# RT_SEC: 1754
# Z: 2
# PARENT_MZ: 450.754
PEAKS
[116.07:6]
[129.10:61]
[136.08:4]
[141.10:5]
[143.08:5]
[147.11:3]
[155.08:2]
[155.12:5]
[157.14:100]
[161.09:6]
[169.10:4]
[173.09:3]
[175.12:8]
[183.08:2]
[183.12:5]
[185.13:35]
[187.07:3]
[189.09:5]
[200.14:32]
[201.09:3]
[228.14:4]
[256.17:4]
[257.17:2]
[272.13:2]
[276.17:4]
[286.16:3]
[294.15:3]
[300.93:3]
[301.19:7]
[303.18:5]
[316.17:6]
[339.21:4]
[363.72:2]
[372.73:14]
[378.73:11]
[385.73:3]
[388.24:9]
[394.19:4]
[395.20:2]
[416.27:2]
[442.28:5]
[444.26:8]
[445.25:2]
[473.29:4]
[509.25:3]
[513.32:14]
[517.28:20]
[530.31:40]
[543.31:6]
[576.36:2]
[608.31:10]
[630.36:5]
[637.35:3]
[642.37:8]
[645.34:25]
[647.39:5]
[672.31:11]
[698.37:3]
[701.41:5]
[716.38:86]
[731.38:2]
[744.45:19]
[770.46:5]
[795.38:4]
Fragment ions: 175.12: y1 +R, 303.18: y2 +Q, 416.27: y3 +I, 473.29: y4 +G, 530.31: y5 +G, 645.34: y6 +D, 716.38: y7 +A, 185.13: b2 +AI, 256.17: b3 +A, 286.16: y2-17, 698.37: y7-18, 157.14: a2, 187.07: int. AD, 228.14: int. GGI
Candidate peptides:
  AIADGGIQR	confident
Modifications: none
Formula: C37H65N13O13
Share of listed intensity explained: 47%
Cleavages seen: 7 of 8

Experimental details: The peptides come from proteins digested with trypsin. Instrument = Q Exactive HF-X; fragmentation = HCD.